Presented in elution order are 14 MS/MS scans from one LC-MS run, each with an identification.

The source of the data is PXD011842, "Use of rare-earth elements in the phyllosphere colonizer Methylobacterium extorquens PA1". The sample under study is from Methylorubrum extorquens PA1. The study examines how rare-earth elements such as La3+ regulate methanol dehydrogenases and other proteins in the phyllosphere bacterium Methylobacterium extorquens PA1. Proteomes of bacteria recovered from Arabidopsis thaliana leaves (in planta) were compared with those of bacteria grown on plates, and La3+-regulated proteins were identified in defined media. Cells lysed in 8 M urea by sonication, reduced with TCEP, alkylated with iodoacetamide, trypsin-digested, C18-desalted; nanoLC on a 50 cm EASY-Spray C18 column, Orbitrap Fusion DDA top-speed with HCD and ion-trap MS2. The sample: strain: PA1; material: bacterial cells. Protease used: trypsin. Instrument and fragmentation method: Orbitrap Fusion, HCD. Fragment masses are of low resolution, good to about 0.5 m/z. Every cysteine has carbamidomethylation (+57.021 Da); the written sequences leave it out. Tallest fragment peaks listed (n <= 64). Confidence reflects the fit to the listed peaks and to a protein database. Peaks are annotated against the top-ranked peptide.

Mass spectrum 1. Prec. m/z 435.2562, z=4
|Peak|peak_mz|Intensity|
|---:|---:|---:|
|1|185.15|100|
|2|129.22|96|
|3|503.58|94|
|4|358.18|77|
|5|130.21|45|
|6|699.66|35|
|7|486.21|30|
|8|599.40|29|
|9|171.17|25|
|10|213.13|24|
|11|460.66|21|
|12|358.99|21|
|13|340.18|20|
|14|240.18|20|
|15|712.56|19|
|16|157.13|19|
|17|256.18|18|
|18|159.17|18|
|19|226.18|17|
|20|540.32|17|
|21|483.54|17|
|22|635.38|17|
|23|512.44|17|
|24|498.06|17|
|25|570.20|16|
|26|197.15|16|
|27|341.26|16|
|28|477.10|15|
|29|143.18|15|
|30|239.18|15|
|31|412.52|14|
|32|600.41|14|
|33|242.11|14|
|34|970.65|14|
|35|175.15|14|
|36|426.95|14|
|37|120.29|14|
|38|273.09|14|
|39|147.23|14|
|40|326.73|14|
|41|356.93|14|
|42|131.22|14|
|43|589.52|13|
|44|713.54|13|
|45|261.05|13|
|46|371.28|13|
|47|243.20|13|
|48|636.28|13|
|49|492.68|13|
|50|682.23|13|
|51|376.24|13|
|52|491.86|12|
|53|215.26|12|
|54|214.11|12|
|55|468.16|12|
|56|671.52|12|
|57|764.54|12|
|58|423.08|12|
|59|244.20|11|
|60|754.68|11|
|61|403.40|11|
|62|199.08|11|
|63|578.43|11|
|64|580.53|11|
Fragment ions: 129.22 y1-H2O | 147.23 y1 | 159.17 imm W | 185.15 a2 | 213.13 b2 | 261.05 y2 | 340.18 y3-H2O | 358.18 y3 | 358.99 y3 iso1 | 486.21 y4 | 570.20 b9++ | 578.43 y9++ | 599.40 y5 | 600.41 y5 iso1 | 635.38 y10++ | 699.66 y11++ | 712.56 y6
Leading candidate: VIQKNWQELIKPNK, confident
Mods: none | Measured neutral mass: 1736.996 Da | Residues whose order the peaks leave open: V1-I2, W6-E8

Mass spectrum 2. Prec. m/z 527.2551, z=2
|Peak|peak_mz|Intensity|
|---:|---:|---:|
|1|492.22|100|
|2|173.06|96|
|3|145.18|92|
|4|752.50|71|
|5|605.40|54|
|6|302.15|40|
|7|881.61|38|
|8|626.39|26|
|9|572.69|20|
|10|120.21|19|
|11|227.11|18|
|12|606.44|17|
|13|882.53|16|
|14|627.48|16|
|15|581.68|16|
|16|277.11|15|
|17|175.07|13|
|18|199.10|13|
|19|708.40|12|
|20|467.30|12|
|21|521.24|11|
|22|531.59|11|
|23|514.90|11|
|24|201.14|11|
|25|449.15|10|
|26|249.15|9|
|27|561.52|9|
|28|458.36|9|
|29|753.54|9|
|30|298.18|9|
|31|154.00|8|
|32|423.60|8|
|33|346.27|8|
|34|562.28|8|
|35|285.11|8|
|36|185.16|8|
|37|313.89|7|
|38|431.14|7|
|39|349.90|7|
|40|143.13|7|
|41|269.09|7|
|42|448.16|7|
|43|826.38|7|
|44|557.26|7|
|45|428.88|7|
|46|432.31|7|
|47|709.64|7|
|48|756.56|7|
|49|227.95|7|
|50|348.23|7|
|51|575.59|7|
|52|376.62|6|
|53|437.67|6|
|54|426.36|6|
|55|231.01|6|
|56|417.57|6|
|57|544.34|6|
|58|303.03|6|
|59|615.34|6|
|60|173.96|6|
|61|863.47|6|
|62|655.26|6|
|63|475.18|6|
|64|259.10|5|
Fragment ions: 120.21 imm F | 145.18 a2 | 173.06 b2 | 175.07 y1 | 302.15 b3 | 431.14 b4-H2O | 449.15 b4 | 475.18 y4-NH3 | 492.22 y4 | 544.34 b5-H2O | 605.40 y5 | 606.44 y5 iso1 | 752.50 y6 | 753.54 y6 iso1 | 863.47 y7-H2O | 881.61 y7 | 882.53 y7 iso1
Leading candidate: TAEFIGMER, confident
Mods: none | Measured neutral mass: 1052.496 Da | Residues whose order the peaks leave open: T1-A2, G6-E8

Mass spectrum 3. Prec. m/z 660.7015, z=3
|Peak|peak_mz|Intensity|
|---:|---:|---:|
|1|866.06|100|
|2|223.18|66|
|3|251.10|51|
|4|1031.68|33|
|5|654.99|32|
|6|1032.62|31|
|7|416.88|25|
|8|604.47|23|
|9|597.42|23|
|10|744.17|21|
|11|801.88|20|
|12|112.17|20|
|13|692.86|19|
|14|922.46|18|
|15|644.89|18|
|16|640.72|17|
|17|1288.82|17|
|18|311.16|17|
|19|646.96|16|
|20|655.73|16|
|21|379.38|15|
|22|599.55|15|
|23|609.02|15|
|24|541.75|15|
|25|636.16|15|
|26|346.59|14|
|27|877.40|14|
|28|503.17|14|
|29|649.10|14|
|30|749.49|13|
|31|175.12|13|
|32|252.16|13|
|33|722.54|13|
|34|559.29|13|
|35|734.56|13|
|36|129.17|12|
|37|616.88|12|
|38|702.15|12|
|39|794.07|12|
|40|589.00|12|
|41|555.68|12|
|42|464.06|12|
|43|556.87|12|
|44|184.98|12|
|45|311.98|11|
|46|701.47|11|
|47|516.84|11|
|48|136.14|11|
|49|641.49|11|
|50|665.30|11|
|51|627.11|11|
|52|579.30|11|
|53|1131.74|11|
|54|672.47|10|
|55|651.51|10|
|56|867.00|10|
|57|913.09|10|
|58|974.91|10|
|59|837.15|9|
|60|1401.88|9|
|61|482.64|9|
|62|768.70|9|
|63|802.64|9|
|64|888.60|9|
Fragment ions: 175.12 y1 | 223.18 a2 | 251.10 b2 | 379.38 b4 | 541.75 b17+++ | 559.29 y5 | 579.30 b6 or b18+++ | 644.89 y13++ | 654.99 precursor-H2O+++ | 701.47 y14++ | 749.49 b8 | 801.88 y16++ | 837.15 y17++ | 922.46 y19++ | 1031.68 y10 | 1288.82 y13 | 1401.88 y14
Leading candidate: HLGATVIGTVGSAEKAELAR, confident
Mods: none | Measured neutral mass: 1979.083 Da | Residues whose order the peaks leave open: T5-V6, T9-V10, G11-K15, A16-E17, L18-A19

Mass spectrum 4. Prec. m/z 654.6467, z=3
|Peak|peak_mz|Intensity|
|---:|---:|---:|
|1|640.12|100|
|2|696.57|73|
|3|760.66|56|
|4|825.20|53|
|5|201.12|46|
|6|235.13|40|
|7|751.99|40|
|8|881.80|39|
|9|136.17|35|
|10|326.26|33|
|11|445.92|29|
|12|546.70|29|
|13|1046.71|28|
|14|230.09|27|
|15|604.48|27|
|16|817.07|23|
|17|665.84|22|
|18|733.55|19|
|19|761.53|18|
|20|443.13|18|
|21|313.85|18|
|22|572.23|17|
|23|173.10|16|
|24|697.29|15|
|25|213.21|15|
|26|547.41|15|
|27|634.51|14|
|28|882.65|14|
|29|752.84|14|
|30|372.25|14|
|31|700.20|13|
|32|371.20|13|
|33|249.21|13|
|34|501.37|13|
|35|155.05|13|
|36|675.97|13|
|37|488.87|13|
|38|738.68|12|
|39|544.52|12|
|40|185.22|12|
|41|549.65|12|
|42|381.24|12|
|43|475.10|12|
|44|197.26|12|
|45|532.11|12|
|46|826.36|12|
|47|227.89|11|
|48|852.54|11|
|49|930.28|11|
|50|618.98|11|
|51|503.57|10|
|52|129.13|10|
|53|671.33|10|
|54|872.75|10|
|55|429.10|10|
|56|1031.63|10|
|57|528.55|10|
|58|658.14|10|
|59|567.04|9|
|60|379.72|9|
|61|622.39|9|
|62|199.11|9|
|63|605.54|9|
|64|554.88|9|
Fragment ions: 173.10 a2 | 201.12 b2 | 381.24 y6++ | 443.13 b4 | 445.92 y7++ | 503.57 y8++ | 546.70 y9++ | 604.48 y10++ | 640.12 y11++ | 696.57 y12++ | 760.66 y13++ | 825.20 y14++ | 881.80 y15++
Leading candidate: AELEQIADSDEVREAMR, confident
Mods: none | Measured neutral mass: 1960.918 Da | Residues whose order the peaks leave open: A1-E2, V12-R17

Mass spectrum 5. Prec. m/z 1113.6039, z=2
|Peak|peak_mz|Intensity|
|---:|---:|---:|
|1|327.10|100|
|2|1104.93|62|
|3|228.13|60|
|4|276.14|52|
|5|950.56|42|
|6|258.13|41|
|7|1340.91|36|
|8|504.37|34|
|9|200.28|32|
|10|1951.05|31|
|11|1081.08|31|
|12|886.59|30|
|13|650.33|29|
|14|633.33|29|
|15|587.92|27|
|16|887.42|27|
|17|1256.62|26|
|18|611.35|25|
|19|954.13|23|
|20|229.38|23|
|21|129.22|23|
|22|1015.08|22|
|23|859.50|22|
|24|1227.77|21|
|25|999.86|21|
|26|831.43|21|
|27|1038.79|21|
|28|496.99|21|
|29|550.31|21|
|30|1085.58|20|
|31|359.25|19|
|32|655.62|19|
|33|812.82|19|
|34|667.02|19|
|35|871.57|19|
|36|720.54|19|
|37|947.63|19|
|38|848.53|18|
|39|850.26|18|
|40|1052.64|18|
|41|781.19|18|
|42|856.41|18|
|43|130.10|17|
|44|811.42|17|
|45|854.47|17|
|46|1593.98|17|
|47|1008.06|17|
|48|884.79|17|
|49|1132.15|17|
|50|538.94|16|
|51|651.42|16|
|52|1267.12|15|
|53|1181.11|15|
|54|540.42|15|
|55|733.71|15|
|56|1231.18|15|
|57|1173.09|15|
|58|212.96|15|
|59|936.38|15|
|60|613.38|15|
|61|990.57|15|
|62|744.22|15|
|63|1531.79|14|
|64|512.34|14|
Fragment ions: 129.22 y1-H2O | 200.28 a2 | 228.13 b2 | 258.13 y2-H2O | 276.14 y2 | 327.10 b3 | 504.37 y4 | 633.33 y5 | 854.47 b9-NH3 | 871.57 b9 | 886.59 y8 | 950.56 y18++ | 1104.93 precursor-H2O++ | 1227.77 b12 | 1256.62 y11 | 1340.91 b13 | 1593.98 b16 | 1951.05 b19
Leading candidate: NIVIATGSDVTRLPGVEIDEK, probable
Mods: none | Measured neutral mass: 2225.193 Da | Residues whose order the peaks leave open: N1-I2, I4-D9, T11-R12, P14-V16, I18-D19, E20-K21

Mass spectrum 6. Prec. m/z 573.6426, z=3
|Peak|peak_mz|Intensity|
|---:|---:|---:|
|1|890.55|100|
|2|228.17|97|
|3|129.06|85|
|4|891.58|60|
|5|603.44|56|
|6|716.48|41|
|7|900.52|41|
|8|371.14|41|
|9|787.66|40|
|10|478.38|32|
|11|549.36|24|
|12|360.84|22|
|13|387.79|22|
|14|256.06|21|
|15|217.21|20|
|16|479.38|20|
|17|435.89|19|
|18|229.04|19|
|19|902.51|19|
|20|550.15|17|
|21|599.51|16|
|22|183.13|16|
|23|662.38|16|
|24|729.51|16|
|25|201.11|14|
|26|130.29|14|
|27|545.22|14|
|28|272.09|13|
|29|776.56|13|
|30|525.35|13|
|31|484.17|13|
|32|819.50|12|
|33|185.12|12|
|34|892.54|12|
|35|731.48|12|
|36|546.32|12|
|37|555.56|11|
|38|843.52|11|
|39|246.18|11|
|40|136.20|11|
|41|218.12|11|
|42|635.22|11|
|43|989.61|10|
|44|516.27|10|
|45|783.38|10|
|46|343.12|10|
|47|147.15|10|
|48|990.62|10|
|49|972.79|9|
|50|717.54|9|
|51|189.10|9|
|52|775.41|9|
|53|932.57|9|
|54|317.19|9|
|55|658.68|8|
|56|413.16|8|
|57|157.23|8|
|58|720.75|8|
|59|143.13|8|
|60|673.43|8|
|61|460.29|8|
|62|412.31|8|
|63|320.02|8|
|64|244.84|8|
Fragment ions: 129.06 y1-H2O | 147.15 y1 | 189.10 b2 | 272.09 b3-H2O | 317.19 y3 | 343.12 b4-H2O | 516.27 y5 | 603.44 y6 | 635.22 b6 | 716.48 y7 | 717.54 y7 iso1 | 819.50 b8 | 900.52 y9 | 932.57 b9
Leading candidate: STTACNLALALSAQGLK, confident
Mods: only the fixed ones | Measured neutral mass: 1717.906 Da | Residues whose order the peaks leave open: S1-T2, T3-N6, L7-A8, A13-Q14, G15-L16

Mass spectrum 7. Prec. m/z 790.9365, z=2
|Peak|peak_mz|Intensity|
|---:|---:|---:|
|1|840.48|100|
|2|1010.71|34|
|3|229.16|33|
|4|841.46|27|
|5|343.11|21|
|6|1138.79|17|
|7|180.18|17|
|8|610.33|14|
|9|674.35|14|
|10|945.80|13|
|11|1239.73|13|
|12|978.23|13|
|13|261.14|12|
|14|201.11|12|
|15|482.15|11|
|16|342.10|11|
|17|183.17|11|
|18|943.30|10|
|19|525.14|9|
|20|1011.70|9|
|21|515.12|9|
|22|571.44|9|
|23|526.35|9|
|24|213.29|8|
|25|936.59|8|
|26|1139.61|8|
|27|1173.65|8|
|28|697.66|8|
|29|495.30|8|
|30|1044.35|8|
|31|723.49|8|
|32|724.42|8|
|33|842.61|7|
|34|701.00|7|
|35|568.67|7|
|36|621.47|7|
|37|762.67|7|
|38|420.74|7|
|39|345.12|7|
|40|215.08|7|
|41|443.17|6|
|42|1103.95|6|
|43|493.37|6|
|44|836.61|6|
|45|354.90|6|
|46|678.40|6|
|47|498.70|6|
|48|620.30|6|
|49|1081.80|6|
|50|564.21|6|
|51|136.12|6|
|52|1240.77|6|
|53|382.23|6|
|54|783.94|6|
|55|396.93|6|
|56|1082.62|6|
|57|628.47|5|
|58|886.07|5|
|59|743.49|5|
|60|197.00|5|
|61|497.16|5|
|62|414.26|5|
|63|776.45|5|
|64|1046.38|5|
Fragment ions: 201.11 a2 | 229.16 b2 | 342.10 b3 | 343.11 y3 | 414.26 y4 | 420.74 y8++ | 443.17 b4 | 482.15 b5-H2O | 515.12 y5 | 571.44 b6 | 610.33 b7-H2O | 628.47 b7 | 723.49 b8-H2O | 743.49 y7 | 840.48 y8 | 841.46 y8 iso1 | 936.59 y9-NH3 | 1010.71 y10 | 1011.70 y10 iso1 | 1081.80 y11 | 1138.79 y12 | 1139.61 y12 iso1 | 1239.73 y13 | 1240.77 y13 iso1
Leading candidate: DLLTGAGLPVETAPAR, confident
Mods: none | Measured neutral mass: 1579.858 Da | Residues whose order the peaks leave open: D1-L2, V10-E11, P14-R16

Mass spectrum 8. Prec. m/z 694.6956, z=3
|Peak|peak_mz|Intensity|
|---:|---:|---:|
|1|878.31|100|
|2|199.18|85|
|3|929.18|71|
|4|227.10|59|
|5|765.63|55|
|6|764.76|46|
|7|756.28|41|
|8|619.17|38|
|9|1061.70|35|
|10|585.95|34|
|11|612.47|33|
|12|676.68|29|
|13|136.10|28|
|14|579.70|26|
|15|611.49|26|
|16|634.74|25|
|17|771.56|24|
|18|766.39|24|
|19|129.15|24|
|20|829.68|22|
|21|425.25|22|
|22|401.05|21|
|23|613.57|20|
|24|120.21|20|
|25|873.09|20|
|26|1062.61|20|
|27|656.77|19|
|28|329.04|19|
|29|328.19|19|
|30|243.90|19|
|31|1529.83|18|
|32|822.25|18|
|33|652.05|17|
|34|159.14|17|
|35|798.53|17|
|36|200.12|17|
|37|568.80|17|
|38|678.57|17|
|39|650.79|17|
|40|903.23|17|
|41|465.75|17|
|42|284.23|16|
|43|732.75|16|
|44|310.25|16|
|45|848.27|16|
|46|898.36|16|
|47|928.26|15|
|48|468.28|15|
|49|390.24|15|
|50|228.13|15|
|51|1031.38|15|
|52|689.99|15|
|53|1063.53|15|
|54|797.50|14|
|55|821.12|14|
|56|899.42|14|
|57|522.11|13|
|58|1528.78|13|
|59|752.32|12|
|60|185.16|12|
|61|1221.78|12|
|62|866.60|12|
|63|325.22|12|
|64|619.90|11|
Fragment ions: 136.10 imm Y | 159.14 imm W | 199.18 a2 | 227.10 b2 | 310.25 b3-H2O | 328.19 b3 | 425.25 y3 or b4 | 585.95 y13+++ | 611.49 y4 | 652.05 y9++ | 764.76 y11++ | 797.50 y5 | 829.68 y12++ or b13++ | 873.09 b14++ | 878.31 y13++ | 898.36 y6 | 1061.70 y7 | 1062.61 y7 iso1 | 1528.78 y11
Leading candidate: LLTPEPEKIYTWWSYR, confident
Mods: none | Measured neutral mass: 2081.065 Da | Residues whose order the peaks leave open: P4-E5, P6-E7, K8-I9, W13-S14, Y15-R16

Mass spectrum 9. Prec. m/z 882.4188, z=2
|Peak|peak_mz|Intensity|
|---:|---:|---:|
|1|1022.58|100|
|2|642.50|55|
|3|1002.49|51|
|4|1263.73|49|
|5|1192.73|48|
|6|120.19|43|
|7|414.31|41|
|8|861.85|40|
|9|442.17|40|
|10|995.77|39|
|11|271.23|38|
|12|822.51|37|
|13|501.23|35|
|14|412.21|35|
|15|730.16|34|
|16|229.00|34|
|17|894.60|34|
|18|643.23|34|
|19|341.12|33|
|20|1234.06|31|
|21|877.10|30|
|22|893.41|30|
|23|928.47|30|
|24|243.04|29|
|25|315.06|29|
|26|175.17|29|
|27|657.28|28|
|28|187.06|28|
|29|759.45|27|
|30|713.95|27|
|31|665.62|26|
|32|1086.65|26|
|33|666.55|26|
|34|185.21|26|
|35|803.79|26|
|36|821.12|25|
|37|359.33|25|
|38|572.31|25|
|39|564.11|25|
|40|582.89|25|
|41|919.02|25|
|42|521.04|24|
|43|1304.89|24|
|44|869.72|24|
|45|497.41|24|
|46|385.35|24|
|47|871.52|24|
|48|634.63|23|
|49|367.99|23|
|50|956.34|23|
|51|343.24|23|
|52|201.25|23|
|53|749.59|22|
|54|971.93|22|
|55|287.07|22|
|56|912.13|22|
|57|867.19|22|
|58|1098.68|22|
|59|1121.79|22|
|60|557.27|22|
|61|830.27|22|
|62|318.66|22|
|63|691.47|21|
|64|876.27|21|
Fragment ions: 120.19 imm F | 175.17 y1 | 187.06 b2 | 412.21 b5-H2O | 501.23 b6 | 572.31 b7 | 643.23 b8 | 822.51 y7 | 871.52 b10 | 893.41 y8 | 1022.58 y9 | 1098.68 b13 | 1121.79 y10 | 1192.73 y11 | 1263.73 y12
Leading candidate: DAGGEAAAVEAGVWAFSR, confident
Mods: none | Measured neutral mass: 1762.823 Da | Residues whose order the peaks leave open: D1-A2, G3-A6, G12-V13, W14-S17

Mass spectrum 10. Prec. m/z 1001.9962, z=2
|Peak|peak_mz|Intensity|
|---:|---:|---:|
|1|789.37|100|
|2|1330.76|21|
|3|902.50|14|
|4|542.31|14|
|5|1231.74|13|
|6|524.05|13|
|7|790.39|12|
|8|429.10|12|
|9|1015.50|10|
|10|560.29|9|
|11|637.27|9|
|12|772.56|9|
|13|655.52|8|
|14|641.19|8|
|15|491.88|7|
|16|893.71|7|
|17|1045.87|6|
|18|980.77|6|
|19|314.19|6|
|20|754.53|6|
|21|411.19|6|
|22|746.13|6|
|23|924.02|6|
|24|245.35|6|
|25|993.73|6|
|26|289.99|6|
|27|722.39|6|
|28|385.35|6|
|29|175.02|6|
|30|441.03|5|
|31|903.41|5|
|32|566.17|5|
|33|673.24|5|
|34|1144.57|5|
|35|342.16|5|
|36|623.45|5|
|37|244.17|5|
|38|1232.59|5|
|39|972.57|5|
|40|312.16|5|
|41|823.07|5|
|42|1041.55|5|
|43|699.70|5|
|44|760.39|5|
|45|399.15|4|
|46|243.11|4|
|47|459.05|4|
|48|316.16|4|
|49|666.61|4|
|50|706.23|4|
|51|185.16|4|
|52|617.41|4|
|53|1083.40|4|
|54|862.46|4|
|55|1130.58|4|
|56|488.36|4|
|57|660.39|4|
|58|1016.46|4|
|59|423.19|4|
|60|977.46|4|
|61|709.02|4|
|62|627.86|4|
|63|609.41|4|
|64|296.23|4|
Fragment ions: 175.02 y1 | 542.31 b5-H2O | 560.29 b5 | 655.52 b6-H2O | 722.39 y13++ | 754.53 b7-H2O | 772.56 b7 | 789.37 y7 | 790.39 y7 iso1 | 902.50 y8 | 903.41 y8 iso1 | 1015.50 y9 | 1016.46 y9 iso1 | 1144.57 y10 | 1231.74 y11 | 1232.59 y11 iso1 | 1330.76 y12
Leading candidate: IDETTIVSELIPAESDDR, confident
Mods: none | Measured neutral mass: 2001.978 Da | Residues whose order the peaks leave open: I1-T5, P12-D17

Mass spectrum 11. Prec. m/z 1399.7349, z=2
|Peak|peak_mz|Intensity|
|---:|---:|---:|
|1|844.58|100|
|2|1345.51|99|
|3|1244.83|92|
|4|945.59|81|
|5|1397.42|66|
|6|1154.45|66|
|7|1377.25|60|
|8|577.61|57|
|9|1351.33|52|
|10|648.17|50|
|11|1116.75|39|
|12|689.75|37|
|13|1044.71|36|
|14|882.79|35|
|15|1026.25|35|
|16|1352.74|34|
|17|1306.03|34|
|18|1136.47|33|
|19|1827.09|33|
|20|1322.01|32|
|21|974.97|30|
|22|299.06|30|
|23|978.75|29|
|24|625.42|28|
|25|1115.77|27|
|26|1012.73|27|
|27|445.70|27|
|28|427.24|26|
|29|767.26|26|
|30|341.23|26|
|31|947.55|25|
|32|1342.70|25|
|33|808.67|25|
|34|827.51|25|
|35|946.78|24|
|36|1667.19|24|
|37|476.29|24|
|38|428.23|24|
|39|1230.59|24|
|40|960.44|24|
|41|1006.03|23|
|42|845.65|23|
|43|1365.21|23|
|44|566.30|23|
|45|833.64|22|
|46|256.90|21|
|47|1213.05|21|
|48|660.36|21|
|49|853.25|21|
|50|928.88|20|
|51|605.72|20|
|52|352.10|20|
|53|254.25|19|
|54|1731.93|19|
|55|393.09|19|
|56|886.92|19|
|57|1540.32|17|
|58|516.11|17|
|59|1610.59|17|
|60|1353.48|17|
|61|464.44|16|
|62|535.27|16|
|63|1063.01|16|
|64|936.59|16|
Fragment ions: 299.06 b3 | 476.29 y4 | 577.61 y5 | 648.17 y6 | 844.58 y8 | 845.65 y8 iso1 | 945.59 y9 | 946.78 y9 iso1 | 1044.71 y10 | 1115.77 y11 | 1342.70 y13
Leading candidate: NIAGLADQYLSNPVQVAVTPVATTAER, probable
Mods: none | Measured neutral mass: 2797.455 Da | Residues whose order the peaks leave open: N1-A3, G4-V14, Q15-V16, P20-V21, T24-R27

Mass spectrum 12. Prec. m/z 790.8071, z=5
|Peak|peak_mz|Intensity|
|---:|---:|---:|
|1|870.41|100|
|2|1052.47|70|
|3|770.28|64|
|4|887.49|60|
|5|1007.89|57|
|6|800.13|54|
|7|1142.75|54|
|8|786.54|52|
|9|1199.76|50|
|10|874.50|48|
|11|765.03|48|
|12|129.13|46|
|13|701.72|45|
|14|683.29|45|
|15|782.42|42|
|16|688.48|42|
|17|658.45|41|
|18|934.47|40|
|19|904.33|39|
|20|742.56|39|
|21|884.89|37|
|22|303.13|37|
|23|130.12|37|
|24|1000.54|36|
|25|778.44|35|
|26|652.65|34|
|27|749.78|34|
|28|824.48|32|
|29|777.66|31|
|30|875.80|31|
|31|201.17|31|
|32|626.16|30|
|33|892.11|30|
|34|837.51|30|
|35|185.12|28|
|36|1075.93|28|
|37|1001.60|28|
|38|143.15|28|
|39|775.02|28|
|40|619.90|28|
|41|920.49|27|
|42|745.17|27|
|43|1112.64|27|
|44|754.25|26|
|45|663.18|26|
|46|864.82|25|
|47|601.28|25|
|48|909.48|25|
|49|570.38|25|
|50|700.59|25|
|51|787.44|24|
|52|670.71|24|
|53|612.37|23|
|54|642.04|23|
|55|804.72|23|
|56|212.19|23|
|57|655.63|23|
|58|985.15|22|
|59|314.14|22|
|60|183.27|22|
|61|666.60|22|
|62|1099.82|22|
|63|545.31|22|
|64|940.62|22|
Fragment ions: 143.15 a2 | 303.13 y3 | 742.56 y7 | 777.66 b15++ | 800.13 y21+++ | 837.51 y22+++ | 887.49 b9 | 934.47 b18++ | 1000.54 b10 | 1001.60 b10 iso1 | 1007.89 b19++ | 1052.47 y9 | 1142.75 y20++
Leading candidate: GLM[Oxidation]AKPSGEIIETPIISNFKEGLDVLEYFNSTHGAR, probable
Mods: oxidation on M3 | Measured neutral mass: 3948.999 Da | Residues whose order the peaks leave open: G1-E9, I11-P14, S17-N18, K20-E27, Y28-F29, N30-H33, G34-R36

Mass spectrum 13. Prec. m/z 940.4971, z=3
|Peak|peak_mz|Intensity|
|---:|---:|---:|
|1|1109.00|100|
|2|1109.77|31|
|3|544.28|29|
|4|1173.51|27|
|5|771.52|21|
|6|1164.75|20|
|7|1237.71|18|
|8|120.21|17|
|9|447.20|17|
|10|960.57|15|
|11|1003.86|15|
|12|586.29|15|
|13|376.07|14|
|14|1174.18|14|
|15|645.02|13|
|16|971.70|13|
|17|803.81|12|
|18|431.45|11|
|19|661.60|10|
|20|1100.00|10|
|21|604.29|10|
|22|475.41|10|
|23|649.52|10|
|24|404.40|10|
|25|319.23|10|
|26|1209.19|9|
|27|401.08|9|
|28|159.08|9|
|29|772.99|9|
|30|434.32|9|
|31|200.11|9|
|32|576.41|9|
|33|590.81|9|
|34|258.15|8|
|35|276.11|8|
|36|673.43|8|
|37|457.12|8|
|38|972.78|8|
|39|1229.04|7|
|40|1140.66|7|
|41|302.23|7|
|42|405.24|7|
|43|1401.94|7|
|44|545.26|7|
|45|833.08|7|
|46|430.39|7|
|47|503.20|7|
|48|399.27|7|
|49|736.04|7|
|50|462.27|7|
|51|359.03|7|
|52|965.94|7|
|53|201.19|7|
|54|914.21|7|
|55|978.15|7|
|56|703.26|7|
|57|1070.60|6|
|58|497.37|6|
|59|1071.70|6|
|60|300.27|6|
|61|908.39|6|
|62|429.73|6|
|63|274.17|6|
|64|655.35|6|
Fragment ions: 120.21 imm F | 159.08 imm W | 200.11 b3 | 258.15 y2-NH3 | 319.23 a4 | 404.40 b5 | 430.39 y4-NH3 | 447.20 y4 | 457.12 b6-H2O | 475.41 b6 | 544.28 y5 | 545.26 y5 iso1 | 586.29 b7-H2O | 604.29 b7 | 645.02 b14-H2O++ | 655.35 y6-NH3 | 673.43 a8 | 771.52 y7 | 971.70 y9 | 972.78 y9 iso1 | 1003.86 y19++ | 1070.60 y10 | 1109.00 y21++ | 1173.51 y22++
Leading candidate: AAGFGAEPLSSGNFIGSWVSLVQPATKK, probable
Mods: none | Measured neutral mass: 2818.469 Da | Residues whose order the peaks leave open: A1-G3, F4-G5, P8-L9, S10-W18, S20-L21, V22-Q23, A25-K28

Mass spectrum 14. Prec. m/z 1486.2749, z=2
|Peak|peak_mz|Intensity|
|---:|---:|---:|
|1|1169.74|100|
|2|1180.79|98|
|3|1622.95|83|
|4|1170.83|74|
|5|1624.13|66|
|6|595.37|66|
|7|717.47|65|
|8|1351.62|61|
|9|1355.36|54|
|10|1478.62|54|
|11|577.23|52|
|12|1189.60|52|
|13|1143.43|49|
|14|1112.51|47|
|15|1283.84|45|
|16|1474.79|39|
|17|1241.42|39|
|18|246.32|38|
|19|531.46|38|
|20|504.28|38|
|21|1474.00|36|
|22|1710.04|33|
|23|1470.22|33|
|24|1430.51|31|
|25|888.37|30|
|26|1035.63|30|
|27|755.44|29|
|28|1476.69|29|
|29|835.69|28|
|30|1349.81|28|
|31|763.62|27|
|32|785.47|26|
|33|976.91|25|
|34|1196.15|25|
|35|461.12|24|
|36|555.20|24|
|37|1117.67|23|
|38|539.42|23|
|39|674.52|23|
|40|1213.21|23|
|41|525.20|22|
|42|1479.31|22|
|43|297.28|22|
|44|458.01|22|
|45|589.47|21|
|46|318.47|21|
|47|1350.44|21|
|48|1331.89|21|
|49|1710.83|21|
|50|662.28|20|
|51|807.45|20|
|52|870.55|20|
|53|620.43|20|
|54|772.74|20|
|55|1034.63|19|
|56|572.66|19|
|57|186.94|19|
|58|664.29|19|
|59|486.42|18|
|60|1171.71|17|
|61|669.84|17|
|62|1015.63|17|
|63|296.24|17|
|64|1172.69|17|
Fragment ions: 246.32 y2 | 531.46 y5 | 577.23 b5-H2O | 595.37 b5 | 674.52 b6-H2O | 717.47 y7 | 763.62 y15++ | 1034.63 b10 | 1169.74 y11 | 1170.83 y11 iso1 | 1189.60 y24++ | 1349.81 b13 | 1622.95 y16 | 1624.13 y16 iso1 | 1710.04 y17
Leading candidate: TLGCYPLTGAVESPAATLPEIIGETLAAR, probable
Mods: only the fixed ones | Measured neutral mass: 2970.535 Da | Residues whose order the peaks leave open: T1-Y5, P6-A10, V11-E12, A15-L18, P19-I22, G23-E24, T25-A27, A28-R29